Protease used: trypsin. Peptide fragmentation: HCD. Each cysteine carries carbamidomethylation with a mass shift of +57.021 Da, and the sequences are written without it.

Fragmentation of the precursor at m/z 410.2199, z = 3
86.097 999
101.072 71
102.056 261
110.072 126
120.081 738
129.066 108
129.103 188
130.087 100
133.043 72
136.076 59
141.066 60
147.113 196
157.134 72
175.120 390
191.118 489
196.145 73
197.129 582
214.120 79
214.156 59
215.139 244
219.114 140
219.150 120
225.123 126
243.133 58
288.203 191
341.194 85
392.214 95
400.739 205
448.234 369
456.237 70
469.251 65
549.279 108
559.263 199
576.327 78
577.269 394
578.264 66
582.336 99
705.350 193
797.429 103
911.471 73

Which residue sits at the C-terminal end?
Lysine, i.e. K.

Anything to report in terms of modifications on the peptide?
No, none to report.

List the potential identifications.
AFVNSQIQGHK
ID confidence: high, 99%

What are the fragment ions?
147.11: y1 | 341.19: y3 | 469.25: y4 | 582.34: y5 | 797.43: y7 | 911.47: y8 | 456.24: y8++ | 219.11: b2 | 129.10: y1-H2O | 130.09: y1-NH3 | 191.12: a2 | 214.12: int VN | 86.10: L/I immonium | 101.07: Q immonium | 110.07: H immonium | 120.08: F immonium

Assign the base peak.
Identity of m/z 86.097: L/I immonium - the immonium ion of leucine or isoleucine.

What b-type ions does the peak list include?
b2.

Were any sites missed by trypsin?
No missed cleavages.

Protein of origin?
Sorting nexin-8 (SNX8, Q9Y5X2), residues 417 to 427.